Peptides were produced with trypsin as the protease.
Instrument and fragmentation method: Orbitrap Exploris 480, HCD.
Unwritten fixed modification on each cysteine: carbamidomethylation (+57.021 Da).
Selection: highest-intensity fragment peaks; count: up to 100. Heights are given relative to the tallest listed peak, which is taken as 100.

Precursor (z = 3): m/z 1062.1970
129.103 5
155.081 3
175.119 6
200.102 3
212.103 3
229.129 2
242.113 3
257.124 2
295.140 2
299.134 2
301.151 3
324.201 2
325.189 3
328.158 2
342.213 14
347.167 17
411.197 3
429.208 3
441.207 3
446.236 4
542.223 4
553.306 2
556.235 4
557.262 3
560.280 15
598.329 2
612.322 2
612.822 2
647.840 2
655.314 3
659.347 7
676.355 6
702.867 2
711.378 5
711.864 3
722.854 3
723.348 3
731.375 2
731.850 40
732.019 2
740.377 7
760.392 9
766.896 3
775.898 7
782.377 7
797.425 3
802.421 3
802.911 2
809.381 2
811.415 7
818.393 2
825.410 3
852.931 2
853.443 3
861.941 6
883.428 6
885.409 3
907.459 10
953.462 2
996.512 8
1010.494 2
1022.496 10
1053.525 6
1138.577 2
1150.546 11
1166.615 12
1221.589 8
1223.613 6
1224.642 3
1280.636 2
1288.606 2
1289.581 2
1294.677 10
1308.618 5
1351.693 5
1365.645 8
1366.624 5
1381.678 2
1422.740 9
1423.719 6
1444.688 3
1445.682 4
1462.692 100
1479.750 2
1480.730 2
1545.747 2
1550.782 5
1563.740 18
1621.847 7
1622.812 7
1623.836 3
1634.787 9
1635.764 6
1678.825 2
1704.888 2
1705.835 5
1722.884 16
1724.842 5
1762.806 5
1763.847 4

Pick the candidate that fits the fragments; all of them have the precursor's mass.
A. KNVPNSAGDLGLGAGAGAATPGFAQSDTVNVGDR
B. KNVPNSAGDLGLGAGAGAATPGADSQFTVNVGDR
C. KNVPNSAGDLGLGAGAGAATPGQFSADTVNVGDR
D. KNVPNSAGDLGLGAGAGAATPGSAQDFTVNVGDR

D, namely KNVPNSAGDLGLGAGAGAATPGSAQDFTVNVGDR. How many b and y ions match? 37 for A, 38 for B, 37 for C and 40 for D.

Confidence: secure, 99%
Identified fragments: int PG = 155.081, y1+ = 175.119, int AQ = 200.102, int PN = 212.103, int PGS = 242.113, int GAGA = 257.124, int PNS = 299.134, int GAAT = 301.151, b3-H2O+ = 324.201, b3-NH3+ = 325.189, b3+ = 342.213, y3+ = 347.167, y4-NH3+ = 429.208, int PGSAQ = 441.207, y4+ = 446.236, int PNSAGD = 542.223, b5+ = 553.306, int PGSAQD = 556.235, y5+ = 560.280, b13++ = 612.322, b13++ isotope = 612.822, b14++ = 647.840, y6+ = 659.347, b15++ = 676.355, b16-H2O++ = 702.867, b7+ = 711.378, b16++ = 711.864, y14-H2O++ = 722.854, b17-H2O++ = 731.375, y14++ = 731.850, b17++ = 740.377, y7+ = 760.392, b18-H2O++ = 766.896, b18++ = 775.898, y15++ = 782.377, b19-H2O++ = 802.421, b19-NH3++ = 802.911, y16-NH3++ = 809.381, b19++ = 811.415, b20-H2O++ = 852.931, b20++ = 861.941, b9+ = 883.428, y8+ = 907.459, b10+ = 996.512, y9+ = 1022.496, b11+ = 1053.525, y10+ = 1150.546, b12+ = 1166.615, y11+ = 1221.589, b14+ = 1294.677, y12+ = 1308.618, b15+ = 1351.693, y13+ = 1365.645, b16+ = 1422.740, y14-H2O+ = 1444.688, y14-NH3+ = 1445.682, y14+ = 1462.692, b17+ = 1479.750, y15-H2O+ = 1545.747, b18+ = 1550.782, y15+ = 1563.740, b19+ = 1621.847, y16+ = 1634.787, b20-H2O+ = 1704.888, y17+ = 1705.835, b20+ = 1722.884